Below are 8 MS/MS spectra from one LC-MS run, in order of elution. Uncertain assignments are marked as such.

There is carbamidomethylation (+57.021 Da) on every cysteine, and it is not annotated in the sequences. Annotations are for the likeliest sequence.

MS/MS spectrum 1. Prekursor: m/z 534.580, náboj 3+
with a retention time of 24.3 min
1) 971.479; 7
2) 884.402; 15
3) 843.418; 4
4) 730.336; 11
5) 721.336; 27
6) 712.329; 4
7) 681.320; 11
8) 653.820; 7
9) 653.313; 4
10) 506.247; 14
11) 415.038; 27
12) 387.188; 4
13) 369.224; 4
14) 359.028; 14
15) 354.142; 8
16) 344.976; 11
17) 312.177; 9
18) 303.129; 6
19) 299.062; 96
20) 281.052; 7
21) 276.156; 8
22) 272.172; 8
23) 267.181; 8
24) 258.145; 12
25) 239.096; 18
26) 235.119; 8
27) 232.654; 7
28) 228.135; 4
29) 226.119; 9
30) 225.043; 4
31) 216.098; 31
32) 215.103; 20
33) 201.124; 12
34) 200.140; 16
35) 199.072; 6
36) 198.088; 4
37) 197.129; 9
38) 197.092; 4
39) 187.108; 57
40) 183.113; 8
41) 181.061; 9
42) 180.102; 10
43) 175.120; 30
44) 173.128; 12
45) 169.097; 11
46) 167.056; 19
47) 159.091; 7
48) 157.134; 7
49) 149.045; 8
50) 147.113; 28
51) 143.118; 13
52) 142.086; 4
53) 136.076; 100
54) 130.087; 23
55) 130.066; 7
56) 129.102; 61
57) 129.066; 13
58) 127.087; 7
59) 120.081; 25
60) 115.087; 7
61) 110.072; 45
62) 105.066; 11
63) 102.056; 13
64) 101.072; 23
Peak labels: 136.076 immonium Y | 129.102 y(1)-H2O | 187.108 a(2) | 147.113 y(1) | 721.336 y(6) | 130.087 y(1)-NH3 | 101.072 immonium Q | 215.103 b(2) | 884.402 y(7) | 506.247 y(4) | 102.056 immonium E | 258.145 y(2)-H2O | 276.156 y(2) | 130.066 y(2)-NH3 2+ | 303.129 SQS internal | 387.188 y(3)-H2O | 197.092 b(2)-H2O
Putative peptide: DVSQSSIYSQTEEK with an M+1 precursor (0.45); or DVSQ(deam)SSIYSQTEEK (0.45)
Protein: Semenogelin-1 (SEMG1, P04279); Taxon: Homo sapiens

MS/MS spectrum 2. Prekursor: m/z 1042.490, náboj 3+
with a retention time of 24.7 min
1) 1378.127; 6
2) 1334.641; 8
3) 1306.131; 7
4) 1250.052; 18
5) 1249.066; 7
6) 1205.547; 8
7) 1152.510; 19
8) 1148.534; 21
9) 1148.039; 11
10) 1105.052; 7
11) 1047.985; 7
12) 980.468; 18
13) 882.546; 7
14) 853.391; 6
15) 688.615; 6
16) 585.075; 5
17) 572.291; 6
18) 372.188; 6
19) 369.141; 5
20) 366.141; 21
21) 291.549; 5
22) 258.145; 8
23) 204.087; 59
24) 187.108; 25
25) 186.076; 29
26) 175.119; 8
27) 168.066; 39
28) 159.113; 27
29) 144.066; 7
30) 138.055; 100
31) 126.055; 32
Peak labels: 159.113 a(2) | 187.108 b(2) | 1148.534 y(21) 2+ isotope | 1152.510 y(10) | 980.468 y(8) | 1148.039 y(21) 2+ | 258.145 b(3) | 1205.547 y(22) 2+ | 175.119 y(1) | 1249.066 y(23) 2+ | 1047.985 y(19) 2+ | 372.188 b(4) | 572.291 y(4)
Putative peptide: SVANSGLSDSLTTSTPRPSN(deam)GDSPSHPYHR (0.90)
Matched intensity: 32%; Protein: STE20-related kinase adapter protein alpha (STRADA, Q7RTN6); Taxon: Homo sapiens

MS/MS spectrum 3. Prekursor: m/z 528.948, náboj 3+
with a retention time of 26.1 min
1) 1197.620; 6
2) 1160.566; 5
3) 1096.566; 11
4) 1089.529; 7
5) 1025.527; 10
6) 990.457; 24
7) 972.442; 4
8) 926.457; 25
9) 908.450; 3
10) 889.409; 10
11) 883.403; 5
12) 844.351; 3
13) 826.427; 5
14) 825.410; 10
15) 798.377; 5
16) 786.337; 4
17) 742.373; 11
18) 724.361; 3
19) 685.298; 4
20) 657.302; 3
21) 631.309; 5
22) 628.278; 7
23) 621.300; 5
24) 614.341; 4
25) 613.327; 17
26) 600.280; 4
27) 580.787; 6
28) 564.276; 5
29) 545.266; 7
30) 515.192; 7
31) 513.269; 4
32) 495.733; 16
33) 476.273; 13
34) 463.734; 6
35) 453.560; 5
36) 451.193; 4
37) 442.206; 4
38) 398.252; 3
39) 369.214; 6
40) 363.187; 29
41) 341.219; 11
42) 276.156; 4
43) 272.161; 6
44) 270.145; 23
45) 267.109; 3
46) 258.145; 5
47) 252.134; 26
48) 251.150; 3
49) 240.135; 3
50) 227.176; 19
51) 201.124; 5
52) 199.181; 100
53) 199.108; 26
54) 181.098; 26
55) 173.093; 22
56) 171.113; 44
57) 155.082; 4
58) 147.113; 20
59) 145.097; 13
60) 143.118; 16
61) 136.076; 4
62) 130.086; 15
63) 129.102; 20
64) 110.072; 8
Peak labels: 199.181 a(2) | 171.113 AV internal | 363.187 y(3) | 252.134 PTA-H2O internal | 181.098 PT-H2O internal | 199.108 PT internal | 926.457 y(8)-CH4SO | 990.457 y(8) | 270.145 PTA internal | 173.093 y(3)-H2O 2+ | 129.102 y(1)-H2O | 147.113 y(1) | 227.176 b(2) | 613.327 y(5) | 495.733 y(8) 2+ | 143.118 AV-CO internal | 130.086 y(1)-NH3 | 476.273 y(4) | 1096.566 y(10)-CH4SO | 742.373 y(6) | 825.410 y(7)-CH4SO | 1025.527 y(9)-CH4SO | 889.409 y(7) | 110.072 immonium H | 515.192 TM(ox)EH internal | 545.266 y(9) 2+ | 1089.529 y(9) | 1197.620 y(11)-CH4SO | 463.734 y(8)-CH4SO 2+ | 369.214 PTAV internal | 580.787 y(10) 2+ | 272.161 TAV internal | 1160.566 y(10) | 258.145 y(2)-H2O | 201.124 VT internal | 453.560 y(12) 3+ | 631.309 y(11) 2+ | 972.442 y(8)-H2O | 513.269 y(9)-CH4SO 2+ | 276.156 y(2) | 724.361 y(6)-H2O | 251.150 HI internal | 267.109 EH internal
Putative peptide: IIPTAVTM(ox)EHISEK (0.99)
Matched intensity: 86%; Protein: SUN domain-containing protein 3 (SUN3, Q8TAQ9); Taxon: Homo sapiens

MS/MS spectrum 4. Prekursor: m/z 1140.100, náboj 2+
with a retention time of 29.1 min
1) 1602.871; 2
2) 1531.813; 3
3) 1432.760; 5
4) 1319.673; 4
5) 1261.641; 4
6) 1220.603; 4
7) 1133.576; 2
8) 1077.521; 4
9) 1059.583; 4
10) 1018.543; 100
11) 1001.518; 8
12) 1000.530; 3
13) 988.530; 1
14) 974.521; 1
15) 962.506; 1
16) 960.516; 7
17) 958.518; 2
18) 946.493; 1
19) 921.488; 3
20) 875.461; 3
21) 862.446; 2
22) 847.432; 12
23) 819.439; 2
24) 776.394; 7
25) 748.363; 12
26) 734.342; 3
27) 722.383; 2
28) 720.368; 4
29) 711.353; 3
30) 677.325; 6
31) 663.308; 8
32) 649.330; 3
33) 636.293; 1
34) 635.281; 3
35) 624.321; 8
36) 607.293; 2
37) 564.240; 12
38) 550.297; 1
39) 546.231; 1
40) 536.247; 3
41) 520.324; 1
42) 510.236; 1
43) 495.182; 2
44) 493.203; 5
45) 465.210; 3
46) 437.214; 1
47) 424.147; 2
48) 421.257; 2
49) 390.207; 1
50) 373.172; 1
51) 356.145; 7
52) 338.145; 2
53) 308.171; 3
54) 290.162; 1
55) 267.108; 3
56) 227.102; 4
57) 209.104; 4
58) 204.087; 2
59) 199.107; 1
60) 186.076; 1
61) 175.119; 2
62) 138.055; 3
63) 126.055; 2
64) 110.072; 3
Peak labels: 1018.543 y(9) | 564.240 PEEHA internal | 748.363 b(7) | 847.432 b(8) | 1001.518 y(9)-NH3 | 663.308 PEEHAV internal | 624.321 y(5) | 356.145 PEE internal | 960.516 b(9) | 677.325 b(6) | 1432.760 y(13) | 493.203 PEEH internal | 1261.641 b(12) | 1220.603 y(11) | 720.368 a(7) | 1319.673 y(12) | 1059.583 b(10) | 227.102 PE internal | 209.104 HA internal | 649.330 a(6) | 1531.813 y(14) | 711.353 y(6) | 1000.530 y(9)-H2O | 110.072 immonium H | 308.171 HAV internal | 267.108 EH internal | 921.488 y(8) | 819.439 a(8) | 421.257 HAVL internal | 1602.871 y(15) | 607.293 y(5)-NH3 | 175.119 y(1) | 338.145 EHA internal | 1133.576 y(10) | 199.107 PE-CO internal | 390.207 y(3) | 437.214 EHAV internal
Putative peptide: IAPEEHAVLVSDPPLSPHTNR (0.90)
Matched intensity: 82%; Protein: Actin-like protein 7A (ACTL7A, Q9Y615); Taxon: Homo sapiens

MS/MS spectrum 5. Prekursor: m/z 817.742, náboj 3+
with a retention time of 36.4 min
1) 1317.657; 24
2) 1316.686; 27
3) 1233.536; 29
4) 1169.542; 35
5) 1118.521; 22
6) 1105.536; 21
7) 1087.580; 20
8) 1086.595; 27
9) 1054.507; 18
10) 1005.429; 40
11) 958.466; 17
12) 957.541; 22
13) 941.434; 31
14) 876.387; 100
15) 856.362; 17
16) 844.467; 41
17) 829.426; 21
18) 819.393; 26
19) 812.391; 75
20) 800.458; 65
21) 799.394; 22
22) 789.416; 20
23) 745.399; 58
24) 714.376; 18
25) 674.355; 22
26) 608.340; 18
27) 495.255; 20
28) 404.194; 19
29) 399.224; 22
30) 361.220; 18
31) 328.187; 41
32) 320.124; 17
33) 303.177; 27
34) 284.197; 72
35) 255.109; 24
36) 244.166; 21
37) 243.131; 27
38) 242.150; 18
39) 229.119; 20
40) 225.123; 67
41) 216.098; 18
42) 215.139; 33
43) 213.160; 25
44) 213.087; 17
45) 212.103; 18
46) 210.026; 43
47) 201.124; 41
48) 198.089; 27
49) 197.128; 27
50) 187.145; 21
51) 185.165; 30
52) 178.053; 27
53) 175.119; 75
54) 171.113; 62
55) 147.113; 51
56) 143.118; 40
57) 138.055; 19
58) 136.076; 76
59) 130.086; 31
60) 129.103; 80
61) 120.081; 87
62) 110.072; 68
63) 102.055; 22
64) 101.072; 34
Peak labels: 876.387 b(9)-H2O | 136.076 immonium Y | 175.119 y(1) | 284.197 LVA internal | 745.399 y(6) | 844.467 y(7) | 101.072 a(1) | 1086.595 y(9) | 1316.686 y(11) | 303.177 y(2) | 102.055 immonium E | 1118.521 b(11)-NH3 | 674.355 y(5)
Putative peptide: QGGSQSSYVLQTEELVANKQ(deam)QR (0.50); or QGGSQSSYVLQTEELVAN(deam)KQQR (0.30); or QGGSQSSYVLQTEELVANKQQ(deam)R (0.05)
Protein: Semenogelin-1 (SEMG1, P04279); Taxon: Homo sapiens

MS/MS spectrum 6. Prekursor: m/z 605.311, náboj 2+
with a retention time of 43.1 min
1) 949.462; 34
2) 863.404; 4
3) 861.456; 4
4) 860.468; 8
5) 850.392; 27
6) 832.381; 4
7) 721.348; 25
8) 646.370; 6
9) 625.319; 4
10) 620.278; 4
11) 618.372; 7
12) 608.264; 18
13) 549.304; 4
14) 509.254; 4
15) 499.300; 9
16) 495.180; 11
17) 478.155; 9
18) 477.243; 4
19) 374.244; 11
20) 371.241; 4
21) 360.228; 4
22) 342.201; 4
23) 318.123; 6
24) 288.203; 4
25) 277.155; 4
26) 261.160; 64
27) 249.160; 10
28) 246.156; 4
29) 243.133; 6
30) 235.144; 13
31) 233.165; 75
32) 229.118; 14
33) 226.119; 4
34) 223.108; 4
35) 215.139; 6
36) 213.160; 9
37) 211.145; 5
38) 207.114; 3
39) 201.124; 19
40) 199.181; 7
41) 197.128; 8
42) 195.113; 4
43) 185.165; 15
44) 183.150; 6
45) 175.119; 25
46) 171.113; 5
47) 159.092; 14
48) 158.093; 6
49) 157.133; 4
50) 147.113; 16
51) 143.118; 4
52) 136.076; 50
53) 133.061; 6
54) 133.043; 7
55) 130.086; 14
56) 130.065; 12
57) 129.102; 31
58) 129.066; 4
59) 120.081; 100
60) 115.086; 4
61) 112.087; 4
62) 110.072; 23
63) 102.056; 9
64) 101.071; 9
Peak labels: 120.081 immonium F | 233.165 a(2) | 261.160 b(2) | 949.462 y(7) | 850.392 y(6) | 175.119 y(1) | 721.348 y(5) | 201.124 VE-CO internal | 608.264 y(4) | 185.165 IV-CO internal | 229.118 VE internal | 495.180 y(3) | 213.160 IV internal | 478.155 y(3)-NH3 | 102.056 immonium E | 133.043 immonium C(cam) | 215.139 EI-CO internal | 243.133 EI internal | 318.123 y(2)-NH3 | 158.093 y(1)-NH3 | 832.381 y(6)-H2O | 112.087 immonium R-NH3 | 342.201 IVE internal | 360.228 b(3)
Putative peptide: FIVEIICCR (0.99)
Matched intensity: 59%; Protein: Endoplasmic reticulum-Golgi intermediate compartment protein 2 (ERGIC2, Q96RQ1); Taxon: Homo sapiens

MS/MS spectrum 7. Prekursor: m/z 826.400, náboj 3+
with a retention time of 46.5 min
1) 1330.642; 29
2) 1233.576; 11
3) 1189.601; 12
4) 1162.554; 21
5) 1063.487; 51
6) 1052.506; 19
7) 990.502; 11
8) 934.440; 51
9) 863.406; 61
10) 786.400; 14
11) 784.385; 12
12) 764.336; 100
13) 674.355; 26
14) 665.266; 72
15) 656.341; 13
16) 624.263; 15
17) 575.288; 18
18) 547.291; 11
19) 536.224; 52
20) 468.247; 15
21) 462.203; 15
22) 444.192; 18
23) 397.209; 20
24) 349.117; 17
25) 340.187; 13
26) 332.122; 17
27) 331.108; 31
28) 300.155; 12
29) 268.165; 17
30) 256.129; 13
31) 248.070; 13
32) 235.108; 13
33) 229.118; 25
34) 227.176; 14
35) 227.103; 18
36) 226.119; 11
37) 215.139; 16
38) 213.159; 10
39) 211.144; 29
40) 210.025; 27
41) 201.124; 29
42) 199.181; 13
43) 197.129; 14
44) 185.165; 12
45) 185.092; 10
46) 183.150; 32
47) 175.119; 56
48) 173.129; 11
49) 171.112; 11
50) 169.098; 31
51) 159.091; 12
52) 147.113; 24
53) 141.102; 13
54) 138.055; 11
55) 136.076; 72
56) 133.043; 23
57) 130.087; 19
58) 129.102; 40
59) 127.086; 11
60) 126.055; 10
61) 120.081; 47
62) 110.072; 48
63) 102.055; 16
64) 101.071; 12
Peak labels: 764.336 y(6) | 665.266 y(5) | 863.406 y(7) | 175.119 y(1) | 536.224 y(4) | 934.440 y(8) | 1063.487 y(9) | 169.098 PA internal | 331.108 b(3)-H2O | 1330.642 y(12) | 201.124 VE-CO internal | 674.355 b(6) | 229.118 VE internal | 133.043 a(1) | 1162.554 y(10) | 397.209 PAVE internal | 575.288 b(5) | 444.192 b(4)-H2O | 349.117 b(3) | 268.165 PAV internal | 102.055 immonium E | 215.139 TL internal | 462.203 b(4) | 468.247 PAVEA internal | 227.176 LL internal | 197.129 TL-H2O internal | 248.070 b(2) | 141.102 PA-CO internal | 199.181 LL-CO internal | 656.341 b(6)-H2O | 256.129 SPA internal | 185.165 LV-CO internal | 300.155 AVE internal | 547.291 a(5) | 171.112 AV internal | 185.092 SP internal | 213.159 LV internal
Putative peptide: CSTLLVVGDNSPAVEAVVECNSR with an M+1 precursor (0.90)
Matched intensity: 63%; Protein: Protein NDRG3 (NDRG3, Q9UGV2); Taxon: Homo sapiens

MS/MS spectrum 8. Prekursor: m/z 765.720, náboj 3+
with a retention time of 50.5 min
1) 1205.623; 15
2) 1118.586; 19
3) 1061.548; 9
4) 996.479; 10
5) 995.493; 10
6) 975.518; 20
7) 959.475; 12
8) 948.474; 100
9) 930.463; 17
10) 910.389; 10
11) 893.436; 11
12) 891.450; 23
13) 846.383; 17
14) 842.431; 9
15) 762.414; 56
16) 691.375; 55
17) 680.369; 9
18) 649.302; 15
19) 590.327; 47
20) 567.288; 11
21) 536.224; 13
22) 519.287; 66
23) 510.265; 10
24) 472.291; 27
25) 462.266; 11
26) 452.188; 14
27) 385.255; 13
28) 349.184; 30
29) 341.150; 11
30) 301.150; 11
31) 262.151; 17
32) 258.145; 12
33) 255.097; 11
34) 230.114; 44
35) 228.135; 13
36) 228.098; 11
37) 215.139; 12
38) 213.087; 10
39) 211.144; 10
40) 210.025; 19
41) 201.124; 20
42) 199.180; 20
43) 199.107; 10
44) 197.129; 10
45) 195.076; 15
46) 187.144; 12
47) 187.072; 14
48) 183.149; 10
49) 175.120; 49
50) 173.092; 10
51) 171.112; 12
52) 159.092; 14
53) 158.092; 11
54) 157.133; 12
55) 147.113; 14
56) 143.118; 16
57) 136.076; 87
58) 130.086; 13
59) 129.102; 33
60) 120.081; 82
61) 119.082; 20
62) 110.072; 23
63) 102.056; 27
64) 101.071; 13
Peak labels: 948.474 y(10) | 120.081 immonium F | 519.287 y(5) | 762.414 y(8) | 691.375 y(7) | 175.120 y(1) | 590.327 y(6) | 230.114 b(2) | 349.184 y(3) | 102.056 immonium E | 891.450 y(9) | 201.124 IS internal | 1118.586 y(12) | 930.463 y(10)-H2O | 262.151 y(2) | 143.118 GL-CO internal | 1205.623 y(13) | 187.072 GE internal | 101.071 immonium Q | 228.135 GGL internal | 171.112 GL internal | 258.145 GIS internal | 567.288 b(7)-H2O | 341.150 b(4)-NH3 | 158.092 y(1)-NH3 | 301.150 b(3) | 462.266 y(4) | 510.265 b(6)-H2O | 213.087 b(2)-NH3 | 173.092 AT internal | 1061.548 y(11) | 842.431 b(10) | 680.369 b(8)-H2O
Putative peptide: TQAGGLGISGFTSGLGEATAGLSSR (0.90)
Matched intensity: 62%; Protein: Speriolin (SPATC1, Q76KD6); Taxon: Homo sapiens

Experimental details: The sample was obtained from Homo sapiens. The sample: material: ejaculated spermatozoa. Proteolysis: trypsin. The fragments were produced by HCD.